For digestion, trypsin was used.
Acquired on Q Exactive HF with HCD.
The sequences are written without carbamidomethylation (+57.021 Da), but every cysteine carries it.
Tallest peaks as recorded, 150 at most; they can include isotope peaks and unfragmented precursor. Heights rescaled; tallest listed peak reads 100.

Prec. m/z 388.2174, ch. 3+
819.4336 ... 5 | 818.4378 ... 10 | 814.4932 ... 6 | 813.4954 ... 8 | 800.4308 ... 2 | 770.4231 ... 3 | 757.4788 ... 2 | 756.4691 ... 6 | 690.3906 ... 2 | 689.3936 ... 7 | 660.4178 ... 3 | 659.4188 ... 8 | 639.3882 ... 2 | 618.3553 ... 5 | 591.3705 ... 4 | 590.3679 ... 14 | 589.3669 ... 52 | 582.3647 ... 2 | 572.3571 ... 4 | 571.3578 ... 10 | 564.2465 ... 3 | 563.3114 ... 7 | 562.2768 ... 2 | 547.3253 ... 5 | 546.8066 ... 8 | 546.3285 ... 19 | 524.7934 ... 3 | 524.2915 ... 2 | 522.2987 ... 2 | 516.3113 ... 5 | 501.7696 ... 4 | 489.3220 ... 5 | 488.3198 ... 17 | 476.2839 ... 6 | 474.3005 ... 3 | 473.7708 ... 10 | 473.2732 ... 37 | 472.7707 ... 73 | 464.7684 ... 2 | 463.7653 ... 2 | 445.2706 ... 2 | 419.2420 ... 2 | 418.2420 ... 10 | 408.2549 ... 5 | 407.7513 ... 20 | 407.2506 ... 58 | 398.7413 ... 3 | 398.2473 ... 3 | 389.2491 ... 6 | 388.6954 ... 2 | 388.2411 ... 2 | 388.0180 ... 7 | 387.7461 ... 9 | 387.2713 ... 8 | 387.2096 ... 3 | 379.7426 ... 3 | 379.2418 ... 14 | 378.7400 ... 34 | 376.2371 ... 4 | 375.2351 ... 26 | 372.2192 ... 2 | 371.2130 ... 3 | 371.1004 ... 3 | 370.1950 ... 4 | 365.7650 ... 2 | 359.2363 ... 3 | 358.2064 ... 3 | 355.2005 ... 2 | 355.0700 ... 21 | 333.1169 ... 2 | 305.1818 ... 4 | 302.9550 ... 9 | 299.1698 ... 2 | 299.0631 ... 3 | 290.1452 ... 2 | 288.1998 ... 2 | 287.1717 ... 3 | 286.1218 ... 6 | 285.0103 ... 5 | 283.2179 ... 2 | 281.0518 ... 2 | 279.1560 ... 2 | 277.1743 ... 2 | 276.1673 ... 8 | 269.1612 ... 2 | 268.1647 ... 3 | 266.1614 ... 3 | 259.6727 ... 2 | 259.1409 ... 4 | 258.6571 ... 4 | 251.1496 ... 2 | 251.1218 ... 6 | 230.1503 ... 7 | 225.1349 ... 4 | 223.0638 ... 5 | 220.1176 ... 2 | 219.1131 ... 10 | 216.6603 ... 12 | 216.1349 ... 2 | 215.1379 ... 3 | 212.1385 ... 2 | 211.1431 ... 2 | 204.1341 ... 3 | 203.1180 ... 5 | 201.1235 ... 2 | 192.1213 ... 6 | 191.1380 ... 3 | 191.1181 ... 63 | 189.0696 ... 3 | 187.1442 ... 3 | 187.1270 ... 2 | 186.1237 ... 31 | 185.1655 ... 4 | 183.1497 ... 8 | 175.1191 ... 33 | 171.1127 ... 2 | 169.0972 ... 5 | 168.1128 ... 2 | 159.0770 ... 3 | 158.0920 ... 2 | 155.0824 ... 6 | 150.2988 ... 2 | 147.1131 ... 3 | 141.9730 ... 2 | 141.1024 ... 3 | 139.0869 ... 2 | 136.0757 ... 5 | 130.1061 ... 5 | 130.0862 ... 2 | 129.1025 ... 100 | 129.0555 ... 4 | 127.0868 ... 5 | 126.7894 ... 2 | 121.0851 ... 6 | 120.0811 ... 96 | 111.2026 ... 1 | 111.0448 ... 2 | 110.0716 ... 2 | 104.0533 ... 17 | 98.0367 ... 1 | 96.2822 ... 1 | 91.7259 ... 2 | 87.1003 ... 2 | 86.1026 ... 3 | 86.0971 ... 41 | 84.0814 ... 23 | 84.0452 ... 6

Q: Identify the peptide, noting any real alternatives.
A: AFMGPLKKDR (99%)

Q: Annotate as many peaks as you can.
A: 175.1191 [y1]; 290.1452 [y2]; 418.2420 [y3]; 659.4188 [y5]; 756.4691 [y6]; 378.7400 [y6++]; 813.4954 [y7]; 407.2506 [y7++]; 472.7707 [y8++]; 219.1131 [b2]; 158.0920 [y1-NH3]; 398.2473 [y7-H2O++]; 398.7413 [y7-NH3++]; 463.7653 [y8-H2O++]; 191.1181 [a2]; 127.0868 [GP-CO internal]; 155.0824 [GP internal]; 183.1497 [PL-CO internal]; 189.0696 [MG internal]; 211.1431 [PL internal]; 268.1647 [GPL internal]; 286.1218 [MGP internal]; 582.3647 [PLKKD internal]; 84.0814 [Imm-K-NH3]; 86.0971 [Imm-L/I]; 104.0533 [Imm-M]; 120.0811 [Imm-F]; 87.1003 [Imm-L/I iso1]; 121.0851 [Imm-F iso1]; 192.1213 [a2 iso1]; 220.1176 [b2 iso1]; 379.2418 [y6++ iso1]; 379.7426 [y6++ iso2]; 407.7513 [y7++ iso1]; 408.2549 [y7++ iso2]; 419.2420 [y3 iso1]; 473.2732 [y8++ iso1]; 473.7708 [y8++ iso2]; 660.4178 [y5 iso1]; 757.4788 [y6 iso1]; 814.4932 [y7 iso1]

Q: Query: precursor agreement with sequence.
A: The deviation from the calculated m/z of 388.2182 is -2.1 ppm.